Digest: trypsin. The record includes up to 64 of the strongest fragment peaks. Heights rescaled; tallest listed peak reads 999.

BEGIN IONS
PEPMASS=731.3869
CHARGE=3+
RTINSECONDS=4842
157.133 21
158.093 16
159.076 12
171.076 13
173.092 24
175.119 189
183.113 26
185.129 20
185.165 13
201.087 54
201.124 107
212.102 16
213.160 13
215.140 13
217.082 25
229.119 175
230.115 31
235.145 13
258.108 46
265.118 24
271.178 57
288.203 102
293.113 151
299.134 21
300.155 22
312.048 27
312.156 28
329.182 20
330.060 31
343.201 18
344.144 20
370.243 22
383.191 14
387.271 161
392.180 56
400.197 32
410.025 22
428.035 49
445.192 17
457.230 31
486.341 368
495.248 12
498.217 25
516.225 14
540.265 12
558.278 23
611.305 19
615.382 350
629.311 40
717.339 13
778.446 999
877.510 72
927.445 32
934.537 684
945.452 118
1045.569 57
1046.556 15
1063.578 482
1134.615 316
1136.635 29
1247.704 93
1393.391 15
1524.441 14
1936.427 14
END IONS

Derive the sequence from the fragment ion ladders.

Taking the precursor at m/z 731.3869 with its charge of 3+, we get a neutral mass of 2191.139 Da.

y ladder from the C-terminus, baseline water + proton = 19.018:
y1 175.119: +156.101 = R
y2 288.203: +113.084 = L/I
y3 387.271: +99.068 = V
y4 486.341: +99.070 = V
y5 615.382: +129.041 = E
y6 778.446: +163.064 = Y
y7 877.510: +99.064 = V
y8 934.537: +57.027 = G
y9 1063.578: +129.041 = E
y10 1134.615: +71.037 = A
y11 1247.704: +113.089 = L/I
Intact peptide (MH+) less the final y ion: 944.44 = unidentified residues

b series | from N-terminus | start H+ (1.007):
b2 229.119: +228.112 = perhaps D + L/I, or E + V, or M + P (order unknown)
b4 457.230: +228.111 = perhaps D + L/I, or E + V, or M + P (order unknown)
b5 558.278: +101.048 = T
b6 629.311: +71.033 = A
b? 945.452: +316.141 = perhaps C(+57.02) + R (order unknown)

Sequence with mass gaps: [228.112][228.111]TA[316.141]LAEGVYEVVLR. I and L are not distinguished.

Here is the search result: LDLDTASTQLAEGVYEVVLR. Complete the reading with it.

228.112: LD, 228.111 by calculation
228.111: LD, 228.111 by calculation
316.141: STQ, 316.138 by calculation
Calculated mass 2191.137 Da; observed 2191.139 Da.

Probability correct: 99%
Matched peaks:
175.119	y(1) +R
288.203	y(2) +L
387.271	y(3) +V
486.341	y(4) +V
615.382	y(5) +E
778.446	y(6) +Y
877.510	y(7) +V
934.537	y(8) +G
1063.578	y(9) +E
1134.615	y(10) +A
1247.704	y(11) +L
229.119	b(2) +LD
457.230	b(4) +LD
558.278	b(5) +T
629.311	b(6) +A
945.452	b(9) +STQ
158.093	y(1)-17
271.178	y(2)-17
370.243	y(3)-17
1045.569	y(9)-18
1046.556	y(9)-17
540.265	b(5)-18
611.305	b(6)-18
927.445	b(9)-18
201.124	a(2)
157.133	internal-LA-28
159.076	internal-AS
173.092	internal-TA
185.129	internal-LA
185.165	internal-VL-28
201.087	internal-AE
212.102	internal-TQ-18
213.160	internal-VL
217.082	internal-DT
230.115	internal-TQ
258.108	internal-AEG
265.118	internal-YE-28
293.113	internal-YE
343.201	internal-TQL
344.144	internal-DLD
392.180	internal-VYE
445.192	internal-DLDT